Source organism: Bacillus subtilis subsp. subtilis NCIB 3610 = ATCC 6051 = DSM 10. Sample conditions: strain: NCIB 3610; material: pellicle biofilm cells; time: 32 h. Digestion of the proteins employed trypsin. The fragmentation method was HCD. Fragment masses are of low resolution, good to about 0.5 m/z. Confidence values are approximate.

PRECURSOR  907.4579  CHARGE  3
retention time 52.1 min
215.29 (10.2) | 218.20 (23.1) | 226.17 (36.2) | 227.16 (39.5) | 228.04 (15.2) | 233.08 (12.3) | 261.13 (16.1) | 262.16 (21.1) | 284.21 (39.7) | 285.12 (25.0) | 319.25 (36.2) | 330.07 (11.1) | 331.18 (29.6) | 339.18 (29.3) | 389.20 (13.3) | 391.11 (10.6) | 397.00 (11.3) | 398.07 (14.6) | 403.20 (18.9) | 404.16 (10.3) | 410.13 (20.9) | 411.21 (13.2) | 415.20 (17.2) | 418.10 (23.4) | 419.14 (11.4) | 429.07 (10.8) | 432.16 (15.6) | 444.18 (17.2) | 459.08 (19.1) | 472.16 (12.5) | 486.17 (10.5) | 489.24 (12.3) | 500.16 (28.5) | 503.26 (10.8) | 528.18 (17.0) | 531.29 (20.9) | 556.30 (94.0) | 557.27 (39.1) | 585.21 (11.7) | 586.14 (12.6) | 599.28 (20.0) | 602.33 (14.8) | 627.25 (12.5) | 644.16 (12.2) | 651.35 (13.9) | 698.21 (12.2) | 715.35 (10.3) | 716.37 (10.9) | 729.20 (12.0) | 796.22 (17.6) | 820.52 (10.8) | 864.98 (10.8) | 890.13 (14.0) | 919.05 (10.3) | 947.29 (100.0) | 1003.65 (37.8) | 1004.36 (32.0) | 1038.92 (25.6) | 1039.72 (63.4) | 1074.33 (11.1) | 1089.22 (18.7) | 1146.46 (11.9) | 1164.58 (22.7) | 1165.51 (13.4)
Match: LIGFNVAIGGGMGMTHGDTATYPQLAK - almost certain, 99%
Formula: C120H190N32O36S2; Explained intensity: 39%; Bonds covered: 13 of 26; Observed mass: 2719.352 Da
Matched peaks: 218.20 y2, 227.16 b2, 284.21 b3, 331.18 y3, 556.30 y5, 557.27 y5 isotope, 715.35 b7, 796.22 y15++, 820.52 y7, 864.98 b18++, 890.13 y17++, 947.29 y19++, 1003.65 y20++, 1038.92 y21++, 1164.58 y11, 1165.51 y11 isotope